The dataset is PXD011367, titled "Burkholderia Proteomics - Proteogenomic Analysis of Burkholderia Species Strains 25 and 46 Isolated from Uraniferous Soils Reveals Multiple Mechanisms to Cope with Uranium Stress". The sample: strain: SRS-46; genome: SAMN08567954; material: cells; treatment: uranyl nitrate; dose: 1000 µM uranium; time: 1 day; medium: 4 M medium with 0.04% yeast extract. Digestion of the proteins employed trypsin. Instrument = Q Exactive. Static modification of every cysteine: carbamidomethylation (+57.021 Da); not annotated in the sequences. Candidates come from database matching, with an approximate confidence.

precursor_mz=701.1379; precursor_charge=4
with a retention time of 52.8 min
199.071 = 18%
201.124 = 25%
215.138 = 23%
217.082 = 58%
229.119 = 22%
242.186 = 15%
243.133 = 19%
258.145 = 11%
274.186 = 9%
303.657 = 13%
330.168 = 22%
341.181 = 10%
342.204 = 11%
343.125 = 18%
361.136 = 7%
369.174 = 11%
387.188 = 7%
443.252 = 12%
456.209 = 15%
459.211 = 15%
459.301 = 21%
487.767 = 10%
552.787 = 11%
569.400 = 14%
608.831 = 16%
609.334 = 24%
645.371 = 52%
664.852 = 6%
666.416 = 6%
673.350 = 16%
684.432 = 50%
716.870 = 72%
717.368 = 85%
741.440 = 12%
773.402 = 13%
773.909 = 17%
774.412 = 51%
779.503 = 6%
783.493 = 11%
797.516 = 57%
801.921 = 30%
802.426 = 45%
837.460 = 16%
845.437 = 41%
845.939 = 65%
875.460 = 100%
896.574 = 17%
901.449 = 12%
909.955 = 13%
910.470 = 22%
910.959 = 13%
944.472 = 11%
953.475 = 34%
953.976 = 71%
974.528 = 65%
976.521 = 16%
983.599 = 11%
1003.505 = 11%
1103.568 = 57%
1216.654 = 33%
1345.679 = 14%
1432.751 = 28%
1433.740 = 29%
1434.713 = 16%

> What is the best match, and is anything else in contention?
LKTLIDLVSESGISELEVTEGEGKVR (prob. 99%)

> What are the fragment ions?
y8 at 875.460, y13++ iso1 at 717.368, y13++ at 716.870, y18++ iso1 at 953.976, y9 at 974.528, y16++ iso1 at 845.939, int. SE at 217.082, b7 at 797.516, y10 at 1103.568, y6 at 645.371, y7 at 774.412, b6 at 684.432, y15++ iso1 at 802.426, y16++ at 845.437, y18++ at 953.475, y11 at 1216.654, y15++ at 801.921, y13 at 1432.751, int. IS at 201.124, y11++ iso1 at 609.334, int. TL at 215.138, int. ISE at 330.168, int. ID at 229.119, y4 at 459.301, int. EL at 243.133, int. SE-H2O at 199.071, b8 at 896.574, y14++ iso1 at 773.909, y12++ at 673.350, y11++ at 608.831, int. SELE at 459.211, b2 at 242.186, y12 at 1345.679, b5 at 569.400, y14++ at 773.402, y17++ at 909.955, y17-NH3++ at 901.449, int. TLID at 443.252, b9 at 983.599, y18-H2O++ at 944.472, int. SGI at 258.145, int. LID at 342.204, y9++ at 487.767, y2 at 274.186, int. SESG at 361.136, int. ESGI at 387.188, b6-H2O at 666.416, b7-H2O at 779.503

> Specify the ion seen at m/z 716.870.
Peak at m/z 716.870, assigned y13++: the last 13 residues (SELEVTEGEGKVR), charge 2+.

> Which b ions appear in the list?
b2, b5, b6, b7, b8 and b9.